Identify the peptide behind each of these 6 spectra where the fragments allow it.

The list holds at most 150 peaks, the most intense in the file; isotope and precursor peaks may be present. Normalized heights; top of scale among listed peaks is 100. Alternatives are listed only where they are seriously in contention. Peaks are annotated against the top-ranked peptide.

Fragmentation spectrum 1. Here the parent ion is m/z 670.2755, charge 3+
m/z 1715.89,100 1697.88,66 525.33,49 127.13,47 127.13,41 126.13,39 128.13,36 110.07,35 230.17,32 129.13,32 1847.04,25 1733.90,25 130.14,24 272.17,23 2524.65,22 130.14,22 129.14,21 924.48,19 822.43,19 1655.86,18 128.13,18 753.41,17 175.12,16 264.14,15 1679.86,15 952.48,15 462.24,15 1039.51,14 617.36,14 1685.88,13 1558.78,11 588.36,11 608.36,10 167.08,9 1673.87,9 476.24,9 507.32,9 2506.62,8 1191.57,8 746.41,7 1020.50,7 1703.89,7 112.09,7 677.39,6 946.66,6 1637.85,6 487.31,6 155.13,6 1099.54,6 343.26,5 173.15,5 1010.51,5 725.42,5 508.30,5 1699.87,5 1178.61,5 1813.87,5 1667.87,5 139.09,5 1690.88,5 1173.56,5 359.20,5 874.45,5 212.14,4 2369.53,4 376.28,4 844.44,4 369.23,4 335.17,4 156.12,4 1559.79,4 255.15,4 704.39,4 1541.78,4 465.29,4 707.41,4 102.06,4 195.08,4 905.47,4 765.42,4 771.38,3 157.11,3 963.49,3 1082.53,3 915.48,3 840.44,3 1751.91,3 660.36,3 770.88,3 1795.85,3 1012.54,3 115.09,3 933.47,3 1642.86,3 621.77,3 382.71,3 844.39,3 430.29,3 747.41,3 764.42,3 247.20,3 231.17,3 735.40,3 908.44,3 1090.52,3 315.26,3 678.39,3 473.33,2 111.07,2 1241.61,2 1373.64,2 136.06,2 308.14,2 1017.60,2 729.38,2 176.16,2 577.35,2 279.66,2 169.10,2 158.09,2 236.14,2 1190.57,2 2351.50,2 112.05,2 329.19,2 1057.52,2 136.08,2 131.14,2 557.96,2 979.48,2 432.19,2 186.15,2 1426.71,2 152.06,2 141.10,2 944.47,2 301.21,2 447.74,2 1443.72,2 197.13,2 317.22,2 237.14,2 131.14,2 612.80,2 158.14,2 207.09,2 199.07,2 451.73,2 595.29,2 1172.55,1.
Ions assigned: y1 +R = 175.12, y2 +P = 272.17, y4 +PR = 525.33, b1 +[TMT6plex]-L = 343.26, b2 +S = 430.29, b3 +G = 487.31, b5 +EH = 753.41, b6 +S = 840.44, y1-H2O = 157.11, y1-NH3 = 158.09, y2-NH3 = 255.15, y4-H2O = 507.32, y4-NH3 = 508.30, y5-H3PO4 = 608.36, b5-H2O = 735.40, b6-H2O = 822.43, b7-H2O++ = 476.24, a1 = 315.26, a5 = 725.42, Imm-E = 102.06, Imm-H = 110.07, Imm-R-NH3 = 112.09, cleaved tag = 230.17, tag reporter = 126.13, tag reporter = 127.13, tag reporter = 127.13, tag reporter = 128.13, tag reporter = 128.13, tag reporter = 129.13, tag reporter = 129.14, tag reporter = 130.14, tag reporter = 130.14, tag reporter = 131.14, tag reporter = 131.14, Imm-H isotope = 111.07, cleaved tag isotope = 231.17
Best match: [TMT6plex]-LSGEHSES[Phospho]S[Phospho]T[Phospho]PRPR [50%]; [TMT6plex]-LSGEHS[Phospho]ES[Phospho]ST[Phospho]PRPR [20%]; [TMT6plex]-LSGEHS[Phospho]ESS[Phospho]T[Phospho]PRPR [20%]

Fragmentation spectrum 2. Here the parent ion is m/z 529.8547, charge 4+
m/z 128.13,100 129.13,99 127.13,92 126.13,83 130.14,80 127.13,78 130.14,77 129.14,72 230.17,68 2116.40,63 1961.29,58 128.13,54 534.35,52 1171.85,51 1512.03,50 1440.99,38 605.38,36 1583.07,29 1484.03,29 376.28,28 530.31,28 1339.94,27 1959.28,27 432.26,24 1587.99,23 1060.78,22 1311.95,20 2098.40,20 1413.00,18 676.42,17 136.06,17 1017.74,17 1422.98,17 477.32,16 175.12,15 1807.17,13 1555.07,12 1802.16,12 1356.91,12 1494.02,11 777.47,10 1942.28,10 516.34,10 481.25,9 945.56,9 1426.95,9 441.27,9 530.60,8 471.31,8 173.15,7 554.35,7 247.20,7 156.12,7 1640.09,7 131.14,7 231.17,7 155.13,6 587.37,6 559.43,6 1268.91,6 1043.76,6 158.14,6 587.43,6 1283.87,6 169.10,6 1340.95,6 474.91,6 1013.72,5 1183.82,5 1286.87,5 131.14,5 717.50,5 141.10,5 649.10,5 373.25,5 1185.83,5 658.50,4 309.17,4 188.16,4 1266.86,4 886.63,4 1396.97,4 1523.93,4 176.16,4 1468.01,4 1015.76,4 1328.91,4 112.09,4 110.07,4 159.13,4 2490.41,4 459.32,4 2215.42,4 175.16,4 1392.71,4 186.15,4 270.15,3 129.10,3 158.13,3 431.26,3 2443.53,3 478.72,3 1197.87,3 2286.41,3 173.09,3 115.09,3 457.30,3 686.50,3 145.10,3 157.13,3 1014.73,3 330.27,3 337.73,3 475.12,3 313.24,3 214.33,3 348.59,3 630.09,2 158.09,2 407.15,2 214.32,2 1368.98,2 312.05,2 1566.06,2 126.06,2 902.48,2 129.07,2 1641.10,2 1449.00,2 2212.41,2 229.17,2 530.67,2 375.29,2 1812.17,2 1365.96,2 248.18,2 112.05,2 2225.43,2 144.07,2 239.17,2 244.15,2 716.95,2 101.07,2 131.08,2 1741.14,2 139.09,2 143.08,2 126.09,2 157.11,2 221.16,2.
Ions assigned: y1 +K[TMT6plex] = 376.28, y2 +T = 477.32, y2++ = 239.17, y3 +G = 534.35, y4 +A = 605.38, y5 +A = 676.42, y6 +T = 777.47, y8 +PA = 945.56, b4 = 1171.85, b5 +P = 1268.91, b6 +A = 1339.94, b7 +T = 1440.99, b8 +A = 1512.03, b9 +A = 1583.07, b10 +G = 1640.09, b11 +T = 1741.14, y2-H2O = 459.32, y3-H2O = 516.34, y4-H2O = 587.37, b7-H2O = 1422.98, b8-H2O = 1494.02, a1 = 330.27, a6 = 1311.95, a7 = 1413.00, a8 = 1484.03, a9 = 1555.07, p = 2116.40, internal PAT = 270.15, cleaved tag = 230.17, tag reporter = 126.13, tag reporter = 127.13, tag reporter = 127.13, tag reporter = 128.13, tag reporter = 128.13, tag reporter = 129.13, tag reporter = 129.14, tag reporter = 130.14, tag reporter = 130.14, tag reporter = 131.14, tag reporter = 131.14, cleaved tag isotope = 231.17, b6 isotope = 1340.95, b10 isotope = 1641.10
Best match: K[TMT6plex]VK[TMT6plex]K[TMT6plex]PATAAGTK[TMT6plex] [85%]; [TMT6plex]-KVK[TMT6plex]K[TMT6plex]PATAAGTK[TMT6plex] [10%]

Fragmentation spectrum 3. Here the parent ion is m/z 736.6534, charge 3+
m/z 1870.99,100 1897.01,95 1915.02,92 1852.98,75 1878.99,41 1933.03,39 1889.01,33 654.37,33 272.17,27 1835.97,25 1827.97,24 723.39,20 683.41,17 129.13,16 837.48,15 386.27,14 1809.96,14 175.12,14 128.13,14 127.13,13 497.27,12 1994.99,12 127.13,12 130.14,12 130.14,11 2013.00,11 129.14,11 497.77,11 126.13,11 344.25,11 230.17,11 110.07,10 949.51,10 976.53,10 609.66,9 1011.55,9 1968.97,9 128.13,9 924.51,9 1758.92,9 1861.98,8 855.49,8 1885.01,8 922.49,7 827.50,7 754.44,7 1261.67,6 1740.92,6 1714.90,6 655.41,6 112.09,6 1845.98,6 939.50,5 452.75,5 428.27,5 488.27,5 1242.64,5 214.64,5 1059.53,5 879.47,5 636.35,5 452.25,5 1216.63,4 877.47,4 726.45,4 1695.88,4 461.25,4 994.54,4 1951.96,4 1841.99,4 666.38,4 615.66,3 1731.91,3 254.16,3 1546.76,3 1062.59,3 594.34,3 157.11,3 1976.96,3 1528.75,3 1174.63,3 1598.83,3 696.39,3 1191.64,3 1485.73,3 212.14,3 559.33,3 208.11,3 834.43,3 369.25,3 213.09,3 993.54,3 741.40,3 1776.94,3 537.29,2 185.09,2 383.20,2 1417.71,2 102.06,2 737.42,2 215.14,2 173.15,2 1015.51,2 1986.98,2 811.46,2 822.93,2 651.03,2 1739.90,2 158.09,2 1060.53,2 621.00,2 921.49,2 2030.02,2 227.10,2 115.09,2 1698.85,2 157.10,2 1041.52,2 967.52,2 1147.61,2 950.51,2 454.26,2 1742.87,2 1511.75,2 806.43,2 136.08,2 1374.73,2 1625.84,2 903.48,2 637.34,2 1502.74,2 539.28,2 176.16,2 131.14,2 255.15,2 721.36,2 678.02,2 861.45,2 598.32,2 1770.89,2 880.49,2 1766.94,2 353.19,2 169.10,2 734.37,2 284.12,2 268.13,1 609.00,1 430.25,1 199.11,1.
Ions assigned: y1 +R = 175.12, y2 +P = 272.17, y3 +R = 428.27, y3++ = 214.64, y5 +PE = 654.37, b1 +[TMT6plex]-R = 386.27, b4 +PAE = 683.41, b5 +A = 754.44, b6 +T = 855.49, y1-H2O = 157.11, y1-NH3 = 158.09, y2-H2O = 254.16, y2-NH3 = 255.15, y5-NH3 = 637.34, y6-H3PO4 = 723.39, y8-H3PO4 = 921.49, y8-H3PO4++ = 461.25, b4-NH3 = 666.38, b6-H2O = 837.48, b7-H3PO4 = 924.51, a4 = 655.41, a5 = 726.45, a6 = 827.50, Imm-E = 102.06, Imm-R-NH3 = 112.09, cleaved tag = 230.17, tag reporter = 126.13, tag reporter = 127.13, tag reporter = 127.13, tag reporter = 128.13, tag reporter = 128.13, tag reporter = 129.13, tag reporter = 129.14, tag reporter = 130.14, tag reporter = 130.14, tag reporter = 131.14, y3++ isotope = 215.14
Best match: [TMT6plex]-RPAEATS[Phospho]S[Phospho]PTS[Phospho]PERPR [65%]; [TMT6plex]-RPAEATS[Phospho]S[Phospho]PT[Phospho]SPERPR [20%]; [TMT6plex]-RPAEATSS[Phospho]PT[Phospho]S[Phospho]PERPR [10%]

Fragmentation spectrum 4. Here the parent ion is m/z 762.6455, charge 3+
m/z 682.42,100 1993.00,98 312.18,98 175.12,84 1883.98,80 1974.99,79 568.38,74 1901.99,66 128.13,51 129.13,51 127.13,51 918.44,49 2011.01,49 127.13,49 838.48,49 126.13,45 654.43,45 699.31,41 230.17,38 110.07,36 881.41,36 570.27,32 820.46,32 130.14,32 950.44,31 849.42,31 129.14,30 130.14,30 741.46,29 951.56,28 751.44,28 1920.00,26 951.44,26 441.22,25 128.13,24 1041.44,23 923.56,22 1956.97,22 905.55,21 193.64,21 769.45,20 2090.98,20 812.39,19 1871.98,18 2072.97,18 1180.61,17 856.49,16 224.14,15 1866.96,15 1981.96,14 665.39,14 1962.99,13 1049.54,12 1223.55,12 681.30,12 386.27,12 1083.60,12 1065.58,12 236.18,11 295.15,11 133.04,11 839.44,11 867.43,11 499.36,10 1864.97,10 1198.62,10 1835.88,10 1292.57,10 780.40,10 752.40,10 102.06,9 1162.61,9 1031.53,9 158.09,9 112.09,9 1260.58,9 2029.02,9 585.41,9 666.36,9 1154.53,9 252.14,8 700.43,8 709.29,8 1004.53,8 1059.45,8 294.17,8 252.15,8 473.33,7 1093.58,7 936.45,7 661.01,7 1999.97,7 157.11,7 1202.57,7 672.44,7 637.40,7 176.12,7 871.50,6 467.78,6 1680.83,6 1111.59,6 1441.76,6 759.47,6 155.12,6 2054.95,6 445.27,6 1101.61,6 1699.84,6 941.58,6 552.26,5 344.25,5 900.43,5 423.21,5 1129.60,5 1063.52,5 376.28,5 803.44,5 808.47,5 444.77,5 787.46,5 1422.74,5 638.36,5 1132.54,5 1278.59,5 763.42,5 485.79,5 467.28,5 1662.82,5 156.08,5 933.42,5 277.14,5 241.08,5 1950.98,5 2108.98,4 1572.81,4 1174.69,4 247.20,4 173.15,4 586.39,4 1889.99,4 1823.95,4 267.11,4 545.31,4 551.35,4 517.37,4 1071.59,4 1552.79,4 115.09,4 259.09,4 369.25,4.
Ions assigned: y1 +R = 175.12, y2 +H = 312.18, y3 +E = 441.22, y4 +E = 570.27, y5 +E = 699.31, y6 +I = 812.39, b1 +[TMT6plex]-R = 386.27, b1++ = 193.64, b2 +L = 499.36, b3 +S[Phospho] = 666.36, b4 +N = 780.40, b5 +S = 867.43, y1-H2O = 157.11, y1-NH3 = 158.09, y2-H2O = 294.17, y2-NH3 = 295.15, y3-H2O = 423.21, y4-H2O = 552.26, y5-H2O = 681.30, y7-H3PO4 = 881.41, y8-H3PO4 = 1041.44, y9-H3PO4 = 1154.53, b3-H3PO4 = 568.38, b4-H3PO4 = 682.42, b5-H3PO4 = 769.45, b5-H2O = 849.42, b6-H3PO4 = 936.45, b7-H3PO4 = 1049.54, a3 = 638.36, a4 = 752.40, a5 = 839.44, Imm-E = 102.06, Imm-H = 110.07, Imm-R-NH3 = 112.09, Imm-C(cam) = 133.04, cleaved tag = 230.17, tag reporter = 126.13, tag reporter = 127.13, tag reporter = 127.13, tag reporter = 128.13, tag reporter = 128.13, tag reporter = 129.13, tag reporter = 129.14, tag reporter = 130.14, tag reporter = 130.14, y1 isotope = 176.12
Best match: [TMT6plex]-RLS[Phospho]NSS[Phospho]LC[Carbamidomethyl]S[Phospho]IEEEHR [95%]

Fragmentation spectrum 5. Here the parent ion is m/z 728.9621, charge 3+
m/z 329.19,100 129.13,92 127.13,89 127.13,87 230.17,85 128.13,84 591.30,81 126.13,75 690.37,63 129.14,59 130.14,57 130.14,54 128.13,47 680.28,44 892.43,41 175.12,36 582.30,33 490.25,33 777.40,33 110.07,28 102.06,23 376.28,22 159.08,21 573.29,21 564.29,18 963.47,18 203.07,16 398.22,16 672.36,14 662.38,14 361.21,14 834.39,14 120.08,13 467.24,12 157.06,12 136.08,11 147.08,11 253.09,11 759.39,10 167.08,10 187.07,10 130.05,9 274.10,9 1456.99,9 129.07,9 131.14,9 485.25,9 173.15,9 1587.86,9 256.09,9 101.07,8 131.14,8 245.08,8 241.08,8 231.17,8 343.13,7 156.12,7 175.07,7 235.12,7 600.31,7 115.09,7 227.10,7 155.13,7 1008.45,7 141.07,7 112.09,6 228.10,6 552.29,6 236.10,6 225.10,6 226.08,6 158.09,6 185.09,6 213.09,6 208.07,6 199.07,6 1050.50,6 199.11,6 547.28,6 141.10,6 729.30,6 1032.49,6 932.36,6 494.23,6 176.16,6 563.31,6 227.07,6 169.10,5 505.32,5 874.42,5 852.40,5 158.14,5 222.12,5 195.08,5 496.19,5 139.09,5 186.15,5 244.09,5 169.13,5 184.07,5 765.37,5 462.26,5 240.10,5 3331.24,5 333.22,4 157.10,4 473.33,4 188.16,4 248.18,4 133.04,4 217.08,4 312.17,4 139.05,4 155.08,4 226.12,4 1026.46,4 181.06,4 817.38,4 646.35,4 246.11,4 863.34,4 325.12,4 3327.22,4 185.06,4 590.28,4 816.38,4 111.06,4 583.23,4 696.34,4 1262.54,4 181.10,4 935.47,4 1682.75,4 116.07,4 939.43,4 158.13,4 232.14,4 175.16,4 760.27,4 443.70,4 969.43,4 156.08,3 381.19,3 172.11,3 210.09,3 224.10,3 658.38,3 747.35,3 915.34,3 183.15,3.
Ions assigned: y1 +R = 175.12, y2 +G = 232.14, y3 +P = 329.19, y4 +S[Phospho] = 496.19, y5 +S = 583.23, y6 +P = 680.28, b1 +[TMT6plex]-M = 361.21, b2 +E = 490.25, b3 +T = 591.30, b4 +V = 690.37, b5 +S = 777.40, b6 +N[Deamidated] = 892.43, b7 +A = 963.47, y1-NH3 = 158.09, y3-NH3 = 312.17, y4-H3PO4 = 398.22, y5-H3PO4 = 485.25, y6-H3PO4 = 582.30, y7-H3PO4 = 696.34, y8-H2O = 863.34, b3-H2O = 573.29, b4-H2O = 672.36, b5-H2O = 759.39, b6-H2O = 874.42, b8-H3PO4 = 1032.49, a1 = 333.22, a2 = 462.26, a3 = 563.31, a4 = 662.38, a7 = 935.47, internal SS-CO = 147.08, internal PG = 155.08, internal SS-H2O = 157.06, internal PS-CO = 157.10, internal N[Deamidated]A-CO = 159.08, internal PS-H2O = 167.08, internal SS = 175.07, internal SN[Deamidated]-H2O = 185.06, internal PS = 185.09, internal N[Deamidated]A = 187.07, internal SN[Deamidated] = 203.07, internal SN[Deamidated]A-H2O = 256.09, internal SN[Deamidated]A = 274.10, Imm-E = 102.06, Imm-R-NH3 = 112.09, cleaved tag = 230.17, tag reporter = 126.13, tag reporter = 127.13, tag reporter = 127.13, tag reporter = 128.13, tag reporter = 128.13, tag reporter = 129.13, tag reporter = 129.14, tag reporter = 130.14, tag reporter = 130.14, tag reporter = 131.14, tag reporter = 131.14, cleaved tag isotope = 231.17
Best match: [TMT6plex]-METVSN[Deamidated]AS[Phospho]SSSNPSS[Phospho]PGR [90%]

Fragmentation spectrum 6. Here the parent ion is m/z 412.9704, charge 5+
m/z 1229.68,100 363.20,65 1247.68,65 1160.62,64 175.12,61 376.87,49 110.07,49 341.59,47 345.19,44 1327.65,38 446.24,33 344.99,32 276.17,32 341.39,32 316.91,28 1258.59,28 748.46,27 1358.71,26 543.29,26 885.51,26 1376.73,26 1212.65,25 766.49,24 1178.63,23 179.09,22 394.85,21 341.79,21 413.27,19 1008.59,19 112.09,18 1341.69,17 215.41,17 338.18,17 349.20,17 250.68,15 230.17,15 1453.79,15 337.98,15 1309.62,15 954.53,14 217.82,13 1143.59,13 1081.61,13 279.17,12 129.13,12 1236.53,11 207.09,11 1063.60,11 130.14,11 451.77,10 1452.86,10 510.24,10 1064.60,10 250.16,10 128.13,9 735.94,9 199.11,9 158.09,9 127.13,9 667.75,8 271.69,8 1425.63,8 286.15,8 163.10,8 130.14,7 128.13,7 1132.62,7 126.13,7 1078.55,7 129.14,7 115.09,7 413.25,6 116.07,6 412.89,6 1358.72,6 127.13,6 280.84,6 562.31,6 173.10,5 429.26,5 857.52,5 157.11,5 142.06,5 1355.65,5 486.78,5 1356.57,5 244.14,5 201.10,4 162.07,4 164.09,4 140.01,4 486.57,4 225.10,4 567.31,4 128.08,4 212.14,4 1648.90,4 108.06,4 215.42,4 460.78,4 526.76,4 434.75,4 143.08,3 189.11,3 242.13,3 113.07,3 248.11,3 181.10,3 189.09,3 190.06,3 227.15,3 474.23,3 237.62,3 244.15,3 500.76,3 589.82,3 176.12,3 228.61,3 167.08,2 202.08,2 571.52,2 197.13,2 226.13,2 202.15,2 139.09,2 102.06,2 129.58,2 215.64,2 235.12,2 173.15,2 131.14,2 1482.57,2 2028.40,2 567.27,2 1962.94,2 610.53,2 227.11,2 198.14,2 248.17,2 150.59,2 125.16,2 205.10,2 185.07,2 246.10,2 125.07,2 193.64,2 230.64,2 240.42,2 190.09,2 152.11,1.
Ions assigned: y1 +R = 175.12, y2 +T = 276.17, y3 +S = 363.20, y4 +M[Oxidation] = 510.24, b1++ +[TMT6plex]-R = 193.64, b2++ +R = 271.69, b3+++ +H = 227.15, y1-H2O = 157.11, y1-NH3 = 158.09, y3-H2O = 345.19, y3-H2O++ = 173.10, y4-CH4SO = 446.24, y5-CH4SO = 543.29, b4-H3PO4 = 748.46, b5-H3PO4 = 885.51, b6-H3PO4++ = 526.76, b8-H3PO4 = 1356.57, Imm-H = 110.07, Imm-R-NH3 = 112.09, cleaved tag = 230.17, tag reporter = 126.13, tag reporter = 127.13, tag reporter = 127.13, tag reporter = 128.13, tag reporter = 128.13, tag reporter = 129.13, tag reporter = 129.14, tag reporter = 130.14, tag reporter = 130.14, tag reporter = 131.14, y1 isotope = 176.12
Best match: [TMT6plex]-RRHS[Phospho]HS[Phospho]HS[Phospho]PM[Oxidation]STR [90%]

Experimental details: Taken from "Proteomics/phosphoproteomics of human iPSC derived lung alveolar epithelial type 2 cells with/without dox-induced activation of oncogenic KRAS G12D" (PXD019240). The sample analysed here came from Homo sapiens. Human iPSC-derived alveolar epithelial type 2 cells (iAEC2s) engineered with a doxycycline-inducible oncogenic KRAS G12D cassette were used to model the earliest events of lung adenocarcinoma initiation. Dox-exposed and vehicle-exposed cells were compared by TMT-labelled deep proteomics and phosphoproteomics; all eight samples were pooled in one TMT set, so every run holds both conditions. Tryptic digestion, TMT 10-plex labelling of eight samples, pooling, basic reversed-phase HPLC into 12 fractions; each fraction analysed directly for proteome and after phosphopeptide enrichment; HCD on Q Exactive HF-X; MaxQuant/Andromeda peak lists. Enzymatic digestion was performed using trypsin. The measurements were made on Q Exactive HF-X. Fragment peaks have been charge-reduced to 1+ wherever their charge could be determined.